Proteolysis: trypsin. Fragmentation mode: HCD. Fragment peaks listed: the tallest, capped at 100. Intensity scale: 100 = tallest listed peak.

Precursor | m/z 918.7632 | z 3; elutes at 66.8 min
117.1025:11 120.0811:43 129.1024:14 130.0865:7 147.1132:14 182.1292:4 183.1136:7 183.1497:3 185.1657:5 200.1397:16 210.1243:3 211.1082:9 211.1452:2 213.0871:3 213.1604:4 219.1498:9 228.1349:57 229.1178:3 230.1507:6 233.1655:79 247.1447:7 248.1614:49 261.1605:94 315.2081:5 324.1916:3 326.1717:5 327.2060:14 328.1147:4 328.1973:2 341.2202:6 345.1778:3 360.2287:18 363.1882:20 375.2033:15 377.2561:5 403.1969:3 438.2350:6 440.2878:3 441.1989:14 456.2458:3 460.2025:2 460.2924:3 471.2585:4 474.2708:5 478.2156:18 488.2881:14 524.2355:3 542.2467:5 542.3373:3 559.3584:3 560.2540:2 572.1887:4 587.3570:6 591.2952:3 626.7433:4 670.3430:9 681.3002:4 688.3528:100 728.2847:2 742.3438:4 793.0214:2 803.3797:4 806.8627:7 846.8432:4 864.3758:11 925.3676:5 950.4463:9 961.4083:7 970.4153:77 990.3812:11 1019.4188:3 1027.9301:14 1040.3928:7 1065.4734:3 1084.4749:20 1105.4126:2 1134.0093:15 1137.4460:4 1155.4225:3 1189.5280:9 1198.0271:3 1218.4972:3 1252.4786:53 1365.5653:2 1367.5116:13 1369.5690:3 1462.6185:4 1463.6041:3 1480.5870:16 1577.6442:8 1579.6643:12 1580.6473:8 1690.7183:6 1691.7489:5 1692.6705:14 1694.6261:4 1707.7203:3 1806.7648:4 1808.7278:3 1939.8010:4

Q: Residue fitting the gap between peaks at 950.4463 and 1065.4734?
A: With a residue mass of 115.0269, aspartate (D) matches the gap of 115.0271.

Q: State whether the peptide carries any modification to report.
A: None.

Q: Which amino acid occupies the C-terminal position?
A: Lysine, K.

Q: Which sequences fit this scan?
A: LFVQVIDPDDEDRFDFDPLDDTK
Reliability: firm, 99%
Other contenders: n/a

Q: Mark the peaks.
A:
* 120.0811 = immonium F
* 129.1024 = y1-H2O
* 130.0865 = y1-NH3
* 147.1132 = y1
* 183.1497 = int PL-CO
* 185.1657 = int VI-CO
* 200.1397 = int VQ-CO
* 211.1452 = int PL
* 213.0871 = int DP
* 213.1604 = int VI
* 219.1498 = int FV-CO
* 228.1349 = int VQ
* 229.1178 = int ID
* 230.1507 = y2-H2O
* 233.1655 = a2
* 247.1447 = int FV
* 248.1614 = y2
* 261.1605 = b2
* 326.1717 = int IDP
* 327.2060 = int VQV
* 328.1147 = int DPD
* 341.2202 = int QVI
* 345.1778 = y3-H2O
* 360.2287 = b3
* 363.1882 = y3
* 375.2033 = int FVQ
* 440.2878 = int VQVI
* 441.1989 = int IDPD
* 456.2458 = int QVID
* 460.2025 = y4-H2O
* 460.2924 = a4
* 471.2585 = b4-NH3
* 474.2708 = int FVQV
* 478.2156 = y4
* 488.2881 = b4
* 524.2355 = y9-H2O++
* 542.2467 = int PLDDT
* 559.3584 = a5
* 572.1887 = int PDDED
* 587.3570 = b5
* 591.2952 = y5
* 670.3430 = y6-H2O
* 688.3528 = y6
* 728.2847 = int PDDEDR
* 742.3438 = y12++
* 803.3797 = y7
* 806.8627 = y13++
* 864.3758 = y14++
* 950.4463 = y8
* 961.4083 = y16-H2O++
* 970.4153 = y16++
* 1019.4188 = y17-NH3++
* 1027.9301 = y17++
* 1065.4734 = y9
* 1084.4749 = y18++
* 1134.0093 = y19++
* 1189.5280 = y20-NH3++
* 1198.0271 = y20++

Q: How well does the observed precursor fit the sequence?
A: The calculated m/z comes out at 918.7642, for an error of -1.1 ppm.

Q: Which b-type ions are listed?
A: b2, b3, b4 and b5.